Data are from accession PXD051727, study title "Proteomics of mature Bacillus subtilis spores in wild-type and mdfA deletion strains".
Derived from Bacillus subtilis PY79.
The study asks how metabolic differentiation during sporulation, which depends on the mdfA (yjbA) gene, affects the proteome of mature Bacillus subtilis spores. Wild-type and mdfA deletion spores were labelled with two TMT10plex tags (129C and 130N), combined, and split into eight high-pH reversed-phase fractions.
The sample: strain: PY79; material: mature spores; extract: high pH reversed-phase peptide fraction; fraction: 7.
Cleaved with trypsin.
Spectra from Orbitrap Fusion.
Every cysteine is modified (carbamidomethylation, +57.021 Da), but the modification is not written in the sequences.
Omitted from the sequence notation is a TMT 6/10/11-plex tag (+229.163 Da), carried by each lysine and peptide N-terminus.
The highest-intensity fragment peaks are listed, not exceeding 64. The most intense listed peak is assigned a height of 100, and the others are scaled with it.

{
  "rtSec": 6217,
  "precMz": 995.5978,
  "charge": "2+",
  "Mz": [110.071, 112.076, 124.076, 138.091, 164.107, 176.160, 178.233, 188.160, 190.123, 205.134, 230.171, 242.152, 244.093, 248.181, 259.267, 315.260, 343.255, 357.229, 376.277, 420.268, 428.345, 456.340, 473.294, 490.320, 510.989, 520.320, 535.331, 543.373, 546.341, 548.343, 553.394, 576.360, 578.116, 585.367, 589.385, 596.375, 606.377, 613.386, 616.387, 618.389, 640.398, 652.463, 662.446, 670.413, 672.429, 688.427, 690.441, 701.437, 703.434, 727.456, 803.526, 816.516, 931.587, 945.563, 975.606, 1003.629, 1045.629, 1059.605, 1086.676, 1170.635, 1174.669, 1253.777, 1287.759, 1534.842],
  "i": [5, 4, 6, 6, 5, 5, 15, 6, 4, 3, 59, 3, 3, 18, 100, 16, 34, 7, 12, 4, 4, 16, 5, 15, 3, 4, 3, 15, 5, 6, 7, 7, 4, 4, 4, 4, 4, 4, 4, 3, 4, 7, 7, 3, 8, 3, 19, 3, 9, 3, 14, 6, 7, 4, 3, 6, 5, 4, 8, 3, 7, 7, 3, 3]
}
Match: LISFLQNELNVNK
Match confidence: good, 90%
Runners-up: nothing close
Modifications: only the fixed ones
Molecular formula: C85[13C]8H154N20[15N]2O25
Calculated mass: 1989.1665 Da
Matched intensity: 48%
Backbone bonds with an ion: 12 of 12
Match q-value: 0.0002
Source protein: Isocitrate dehydrogenase [NADP] (icd, P39126)
Residues: 166-178
Marked peaks: 376.277 [y1], 490.320 [y2], 589.385 [y3], 703.434 [y4], 816.516 [y5], 945.563 [y6], 1059.605 [y7], 1534.842 [y11], 343.255 [b1], 456.340 [b2], 543.373 [b3], 690.441 [b4], 803.526 [b5], 931.587 [b6], 1045.629 [b7], 1174.669 [b8], 1287.759 [b9], 473.294 [y2-NH3], 1170.635 [y8-NH3], 672.429 [b4-H2O], 315.260 [a1], 428.345 [a2], 662.446 [a4], 230.171 [whole tag]